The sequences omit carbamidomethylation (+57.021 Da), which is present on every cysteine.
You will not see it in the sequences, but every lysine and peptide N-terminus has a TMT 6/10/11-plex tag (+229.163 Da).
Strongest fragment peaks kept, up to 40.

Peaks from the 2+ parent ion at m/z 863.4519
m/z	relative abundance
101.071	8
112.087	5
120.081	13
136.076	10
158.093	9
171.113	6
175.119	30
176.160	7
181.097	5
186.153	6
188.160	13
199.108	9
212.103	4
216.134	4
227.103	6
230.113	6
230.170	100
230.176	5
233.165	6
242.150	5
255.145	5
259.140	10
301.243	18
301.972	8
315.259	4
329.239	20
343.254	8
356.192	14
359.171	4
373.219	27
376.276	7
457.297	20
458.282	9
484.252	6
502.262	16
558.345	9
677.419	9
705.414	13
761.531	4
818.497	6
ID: VQTFLQYDEPTR (confidence 0.99)
Modifications: only the fixed ones; Molecular formula: C75[13C]4H121N18[15N]O24; Precursor mass error: -2.5 ppm; Matched intensity: 81%; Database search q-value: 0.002; Observed mass: 1724.889 Da
Identified fragments:
175.119: y1
373.219: y3
502.262: y4
329.239: b1
457.297: b2
558.345: b3
705.414: b4
818.497: b5
158.093: y1-NH3
259.140: y2-NH3
356.192: y3-NH3
484.252: y4-H2O
301.243: a1
677.419: a4
171.113: internal PT-CO
181.097: internal PT-H2O
199.108: internal PT
212.103: internal QT-H2O
227.103: internal EP
230.113: internal QT
242.150: internal LQ
101.071: imm(Q)
112.087: imm(R-NH3)
120.081: imm(F)
136.076: imm(Y)
230.170: cleaved tag

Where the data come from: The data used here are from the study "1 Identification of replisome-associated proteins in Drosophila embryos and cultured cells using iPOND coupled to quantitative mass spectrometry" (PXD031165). The material is from Drosophila melanogaster. Sample details: material: whole embryos; time: 3-5 h after egg laying (post-MZT); extract: iPOND streptavidin pull-down of EdU-labelled nascent chromatin; multiplexed conditions: EdU pulse and thymidine chase replicates. Proteins were proteolysed with trypsin. Acquired with HCD fragmentation.